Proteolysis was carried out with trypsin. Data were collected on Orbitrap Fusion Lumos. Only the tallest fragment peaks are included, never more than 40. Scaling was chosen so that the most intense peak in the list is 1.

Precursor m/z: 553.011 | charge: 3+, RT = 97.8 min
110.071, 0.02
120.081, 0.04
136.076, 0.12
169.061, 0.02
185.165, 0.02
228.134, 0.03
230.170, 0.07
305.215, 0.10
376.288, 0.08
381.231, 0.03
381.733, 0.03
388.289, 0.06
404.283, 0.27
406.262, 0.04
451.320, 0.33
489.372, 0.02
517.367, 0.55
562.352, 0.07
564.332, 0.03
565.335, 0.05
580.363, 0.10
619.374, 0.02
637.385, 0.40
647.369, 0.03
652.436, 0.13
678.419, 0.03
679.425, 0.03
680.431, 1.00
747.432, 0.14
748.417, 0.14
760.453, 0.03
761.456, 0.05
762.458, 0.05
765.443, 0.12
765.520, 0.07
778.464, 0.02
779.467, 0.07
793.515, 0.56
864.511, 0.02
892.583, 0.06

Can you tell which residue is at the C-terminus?
The residue is lysine (K).

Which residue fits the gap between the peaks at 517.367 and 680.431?
The gap is 163.064, which matches tyrosine (Y), residue mass 163.063.

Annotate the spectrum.
451.32 is y1 +K(+304.21), 580.36 is y2 +E, 637.39 is y3 +G, 765.44 is y4 +Q, 864.51 is y5 +V, 404.28 is b1 +(+304.21)-V, 517.37 is b2 +L, 680.43 is b3 +Y, 793.52 is b4 +L, 892.58 is b5 +V, 562.35 is y2-H2O, 619.37 is y3-H2O, 747.43 is y4-H2O, 748.42 is y4-NH3, 376.29 is a1, 489.37 is a2, 652.44 is a3, 765.52 is a4, 228.13 is VQ internal, 136.08 is imm Y, 305.22 is whole tag

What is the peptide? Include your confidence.
(+304.21)-VLYLVQGEK(+304.21), probability 0.99